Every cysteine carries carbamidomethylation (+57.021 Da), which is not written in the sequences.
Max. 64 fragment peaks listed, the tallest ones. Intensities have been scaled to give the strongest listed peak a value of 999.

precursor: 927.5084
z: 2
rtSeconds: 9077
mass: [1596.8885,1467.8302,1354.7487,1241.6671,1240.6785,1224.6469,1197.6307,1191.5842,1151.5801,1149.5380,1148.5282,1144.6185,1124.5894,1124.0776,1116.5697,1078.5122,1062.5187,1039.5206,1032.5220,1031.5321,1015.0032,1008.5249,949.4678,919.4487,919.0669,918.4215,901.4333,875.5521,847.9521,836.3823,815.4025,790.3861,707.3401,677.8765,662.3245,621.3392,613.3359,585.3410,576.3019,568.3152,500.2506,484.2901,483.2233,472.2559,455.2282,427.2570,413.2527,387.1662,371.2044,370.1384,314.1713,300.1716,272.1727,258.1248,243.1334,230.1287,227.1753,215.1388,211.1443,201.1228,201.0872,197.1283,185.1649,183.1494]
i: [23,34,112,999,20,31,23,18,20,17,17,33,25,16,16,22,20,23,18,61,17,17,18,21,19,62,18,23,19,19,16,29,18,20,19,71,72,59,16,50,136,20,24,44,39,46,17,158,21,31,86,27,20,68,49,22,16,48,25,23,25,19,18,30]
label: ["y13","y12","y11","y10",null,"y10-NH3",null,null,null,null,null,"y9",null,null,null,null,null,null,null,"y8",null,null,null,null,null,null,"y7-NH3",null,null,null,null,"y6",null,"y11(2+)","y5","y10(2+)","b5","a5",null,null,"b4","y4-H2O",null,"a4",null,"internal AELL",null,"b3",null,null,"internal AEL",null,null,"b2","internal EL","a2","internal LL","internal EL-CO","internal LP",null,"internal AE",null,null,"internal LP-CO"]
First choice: WAELLPLLQQCQ(deam)VVR (likely, 80%); else WAELLPLLQQ(deam)CQVVR (long shot, 15%)
Localization is not certain.
Organism: Homo sapiens

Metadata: The sample comes from Homo sapiens. Recorded for this sample: run type: fraction series; material: cell lysate tryptic digest; method: 2D SCX-RP UHPLC-MS/MS, long gradients; fraction: SCX 50 mM salt step. Proteolysis was carried out with trypsin. Fragmented using HCD.